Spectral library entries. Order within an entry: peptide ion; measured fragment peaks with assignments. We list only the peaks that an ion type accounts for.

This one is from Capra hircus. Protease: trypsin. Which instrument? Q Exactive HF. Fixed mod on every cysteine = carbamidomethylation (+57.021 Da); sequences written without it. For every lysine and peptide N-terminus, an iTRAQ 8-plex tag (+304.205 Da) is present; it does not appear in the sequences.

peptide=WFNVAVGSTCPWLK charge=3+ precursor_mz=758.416
133.043	24	imm C(cam)
159.092	21	imm W
305.210	37	whole tag
451.314	90	y1
491.288	35	b1
564.402	54	y2
638.354	17	b2
750.469	20	y3
752.401	100	b3
847.529	44	y4
851.465	68	b4
922.506	64	b5
Match confidence: confident

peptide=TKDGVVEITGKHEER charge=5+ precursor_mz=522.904
102.055	16	imm E
110.071	25	imm H
175.119	27	y1
201.122	5	internal-VE-CO
215.139	9	internal-IT
229.117	8	internal-VE
285.634	8	y4++
304.162	20	y2
305.209	15	whole tag
387.546	6	y7+++
406.256	6	b1
419.782	27	b2++
433.205	8	y3
477.297	41	b3++
505.805	100	b4++
530.295	23	y6++
546.329	5	b5-H2O++
555.339	59	b5++
570.263	16	y4
580.817	40	y7++
604.872	16	b6++
637.363	21	y8++
669.396	20	b7++
692.876	9	y9-H2O++
693.369	8	y9-NH3++
701.880	20	y9++
751.413	10	y10++
Match confidence: confident

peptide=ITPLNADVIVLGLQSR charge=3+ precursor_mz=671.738
158.093	13	y1-NH3
171.114	11	internal-LG
175.119	29	y1
185.165	24	internal-VI-CO
186.087	13	internal-NA
211.145	14	internal-PL
213.160	17	internal-VI
270.182	13	internal-VLG
301.116	16	internal-NAD
305.210	16	whole tag
325.187	20	internal-PLN
373.182	12	y3-NH3
386.203	15	internal-GLQS
418.292	78	b1
501.331	41	b2-H2O
511.251	29	internal-PLNAD
519.339	100	b2
560.315	78	y5
673.403	65	y6
729.475	17	b4
772.467	56	y7
885.560	34	y8
1029.581	71	b7
1128.649	37	b8
Match confidence: confident

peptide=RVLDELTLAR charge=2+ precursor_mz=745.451
112.087	19	imm R-NH3
158.093	15	y1-NH3
175.119	100	y1
229.129	18	y2-NH3
246.157	18	y2
305.211	11	whole tag
342.214	8	y3-NH3
459.270	36	b5++
461.308	18	b1
515.811	33	b6++
543.353	11	b2-NH3
557.331	40	b7-H2O++
560.375	8	b2
566.338	27	b7++
573.376	17	y5
658.391	9	b9++
702.416	50	y6
736.941	64	precursor-NH3++
771.464	22	b4-NH3
788.489	69	b4
817.441	7	y7
900.507	9	b5-NH3
917.542	23	b5
930.529	13	y8
1029.601	31	y9
1030.619	13	b6
1103.665	15	a7
1113.651	8	b7-H2O
1131.650	12	b7
Match confidence: confident